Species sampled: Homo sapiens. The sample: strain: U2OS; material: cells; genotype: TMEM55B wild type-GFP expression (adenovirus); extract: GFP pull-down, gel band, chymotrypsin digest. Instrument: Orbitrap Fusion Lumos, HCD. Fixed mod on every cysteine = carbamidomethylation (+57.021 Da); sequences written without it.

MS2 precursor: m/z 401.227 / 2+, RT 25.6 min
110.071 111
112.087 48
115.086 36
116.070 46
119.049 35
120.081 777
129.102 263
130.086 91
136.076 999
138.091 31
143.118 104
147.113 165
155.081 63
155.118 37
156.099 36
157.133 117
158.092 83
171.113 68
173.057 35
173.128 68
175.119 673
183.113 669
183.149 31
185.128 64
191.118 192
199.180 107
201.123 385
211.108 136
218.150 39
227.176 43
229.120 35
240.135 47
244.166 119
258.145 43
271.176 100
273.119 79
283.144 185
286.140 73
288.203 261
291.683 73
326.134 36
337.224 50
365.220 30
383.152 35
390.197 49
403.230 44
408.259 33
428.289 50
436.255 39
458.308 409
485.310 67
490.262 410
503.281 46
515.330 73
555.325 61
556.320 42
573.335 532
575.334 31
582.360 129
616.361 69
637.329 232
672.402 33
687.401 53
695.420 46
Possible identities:
1. EVDGLLR (highly likely, 85%)
Calculated monoisotopic mass: 800.4392 Da
Explained intensity: 32%
Neutral mass: 800.439 Da
Fragment assignments:
  112.09 immonium R-NH3
  158.09 y1-NH3+
  175.12 y1+
  201.12 a2+
  211.11 b2-H2O+
  229.12 b2+
  271.18 y2-NH3+
  286.14 DGL internal
  288.20 y2+
  326.13 b3-H2O+
  383.15 b4-H2O+
  458.31 y4+
  555.33 y5-H2O+
  573.34 y5+
  672.40 y6+